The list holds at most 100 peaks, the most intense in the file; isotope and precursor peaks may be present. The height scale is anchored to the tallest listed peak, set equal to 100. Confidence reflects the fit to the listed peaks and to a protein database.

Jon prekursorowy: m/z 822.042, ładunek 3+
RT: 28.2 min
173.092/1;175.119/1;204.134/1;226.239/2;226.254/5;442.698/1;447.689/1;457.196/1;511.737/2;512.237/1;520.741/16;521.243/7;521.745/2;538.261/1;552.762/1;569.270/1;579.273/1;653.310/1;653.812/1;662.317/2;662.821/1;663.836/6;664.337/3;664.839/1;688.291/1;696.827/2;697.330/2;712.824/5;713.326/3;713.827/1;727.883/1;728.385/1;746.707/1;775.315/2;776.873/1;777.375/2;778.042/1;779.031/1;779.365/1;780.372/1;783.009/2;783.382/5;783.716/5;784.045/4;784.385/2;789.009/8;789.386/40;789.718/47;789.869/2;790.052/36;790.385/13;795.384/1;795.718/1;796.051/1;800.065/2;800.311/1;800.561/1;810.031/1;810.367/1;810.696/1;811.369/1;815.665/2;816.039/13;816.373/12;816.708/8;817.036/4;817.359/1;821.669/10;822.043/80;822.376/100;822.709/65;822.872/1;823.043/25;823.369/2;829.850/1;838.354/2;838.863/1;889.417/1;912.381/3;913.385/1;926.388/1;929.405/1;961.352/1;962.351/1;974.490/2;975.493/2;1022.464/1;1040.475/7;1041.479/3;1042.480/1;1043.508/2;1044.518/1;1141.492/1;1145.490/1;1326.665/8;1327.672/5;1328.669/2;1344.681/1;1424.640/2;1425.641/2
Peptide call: ERGESESHKPSVS(ph)GQPLSSTER
Match confidence: high
Modified residues: phosphorylation on S13; Elemental formula: C96H159N32O42P; Calculated mass: 2463.1027 Da; Intensity explained: 88%; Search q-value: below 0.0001; Neutral mass: 2463.104 Da
Annotation:
m/z 175.119: y1
m/z 447.689: b8-18^2+
m/z 511.737: b9-18^2+
m/z 512.237: b9-18^2+ M+1
m/z 520.741: b9^2+
m/z 521.243: b9^2+ M+1
m/z 521.745: b9^2+ M+2
m/z 569.270: b10^2+
m/z 579.273: y5
m/z 653.310: b12-18^2+
m/z 653.812: b12-18^2+ M+1
m/z 662.317: b12^2+
m/z 662.821: b12^2+ M+1
m/z 663.836: y13-98^2+
m/z 664.337: y13-98^2+ M+1
m/z 664.839: y13-98^2+ M+2
m/z 688.291: b6
m/z 696.827: b13-98^2+
m/z 697.330: b13-98^2+ M+1
m/z 712.824: y13^2+
m/z 713.326: y13^2+ M+1
m/z 713.827: y13^2+ M+2
m/z 727.883: y14-98^2+
m/z 728.385: y14-98^2+ M+1
m/z 775.315: b7
m/z 776.873: y14^2+
m/z 779.031: y21^3+
m/z 779.365: y21^3+ M+1
m/z 789.386: prec-98^3+
m/z 789.718: prec-98^3+ M+1
m/z 790.052: prec-98^3+ M+2
m/z 790.385: prec-98^3+ M+3
m/z 816.039: prec-18^3+
m/z 816.373: prec-18^3+ M+1
m/z 816.708: prec-18^3+ M+2
m/z 817.036: prec-18^3+ M+3
m/z 822.043: prec^3+
m/z 822.376: prec^3+ M+1
m/z 822.709: prec^3+ M+2
m/z 823.043: prec^3+ M+3
m/z 829.850: b15-17^2+
m/z 838.354: b15^2+
m/z 838.863: b15^2+ M+1
m/z 912.381: b8
m/z 913.385: b8 M+1
m/z 974.490: y9
m/z 975.493: y9 M+1
m/z 1022.464: b9-18
m/z 1040.475: b9
m/z 1041.479: b9 M+1
m/z 1042.480: b9 M+2
m/z 1043.508: y10-98
m/z 1044.518: y10-98 M+1
m/z 1141.492: y10
m/z 1326.665: y13-98
m/z 1327.672: y13-98 M+1
m/z 1328.669: y13-98 M+2
m/z 1424.640: y13
m/z 1425.641: y13 M+1

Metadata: In terms of species, the sample is from Arabidopsis thaliana. Recorded for this sample: strain: Col-0; genotype: wild type; material: shoot; treatment: abscisic acid (ABA); dose: 50 µM; time: 90 min; extract: phosphopeptide enrichment (HAMMOC). The peptides come from proteins digested with trypsin. Instrument: Q Exactive; fragmentation: HCD.